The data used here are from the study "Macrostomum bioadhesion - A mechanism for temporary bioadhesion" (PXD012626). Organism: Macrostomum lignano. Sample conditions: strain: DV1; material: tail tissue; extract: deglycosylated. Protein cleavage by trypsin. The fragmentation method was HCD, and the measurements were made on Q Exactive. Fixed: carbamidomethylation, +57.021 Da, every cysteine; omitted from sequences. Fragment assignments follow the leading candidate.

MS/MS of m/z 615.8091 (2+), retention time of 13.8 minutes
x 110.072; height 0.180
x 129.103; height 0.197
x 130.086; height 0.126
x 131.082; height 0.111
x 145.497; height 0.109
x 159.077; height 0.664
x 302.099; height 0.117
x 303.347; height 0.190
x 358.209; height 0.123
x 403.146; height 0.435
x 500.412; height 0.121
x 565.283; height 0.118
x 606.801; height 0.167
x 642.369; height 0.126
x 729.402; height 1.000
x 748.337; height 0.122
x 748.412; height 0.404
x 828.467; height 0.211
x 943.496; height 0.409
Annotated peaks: 129.103 y1-H2O, 130.086 y1-NH3, 131.082 a2, 159.077 b2, 302.099 internal-GED, 358.209 y3, 403.146 b4, 565.283 y10++, 606.801 precursor-H2O++, 642.369 y5, 729.402 y6, 828.467 y7, 943.496 y8
Best hit: TGEDVSQRPNK
How sure: 0.99
PTMs: none
Elemental formula: C49H83N17O20
Theoretical neutral mass: 1229.6000 Da
Error: +2.9 ppm
Bond coverage: 7 of 10
Neutral mass: 1229.604 Da
Residues whose order the peaks leave open: Q7-R8, P9-K11